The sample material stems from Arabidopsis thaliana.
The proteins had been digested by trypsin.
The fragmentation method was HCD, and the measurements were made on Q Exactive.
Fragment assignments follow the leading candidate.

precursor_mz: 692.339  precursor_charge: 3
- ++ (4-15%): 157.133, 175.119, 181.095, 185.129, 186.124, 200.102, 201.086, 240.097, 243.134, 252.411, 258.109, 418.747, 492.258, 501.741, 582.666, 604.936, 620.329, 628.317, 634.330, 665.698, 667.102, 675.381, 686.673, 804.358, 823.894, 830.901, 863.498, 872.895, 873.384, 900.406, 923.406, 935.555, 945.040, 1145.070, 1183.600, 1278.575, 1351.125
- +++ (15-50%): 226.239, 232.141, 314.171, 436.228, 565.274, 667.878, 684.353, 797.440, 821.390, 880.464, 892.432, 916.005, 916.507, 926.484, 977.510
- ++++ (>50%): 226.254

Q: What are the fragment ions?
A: 175.119 [y1 +R], 232.141 [y2 +G], 436.228 [y4 +GF], 565.274 [y5 +E], 821.390 [y7 +QQ], 892.432 [y8 +A], 1278.575 [y11 +EEQ], 185.129 [b2 +IA], 314.171 [b3 +E], 684.353 [b6 +LEQ], 797.440 [b7 +L], 926.484 [b8 +E], 804.358 [y7-NH3], 501.741 [y9-H2O^2+], 157.133 [a2]

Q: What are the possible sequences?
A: IAELEQLEEQAQQEGFGR (confidence 99%)

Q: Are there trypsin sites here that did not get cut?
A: It has none.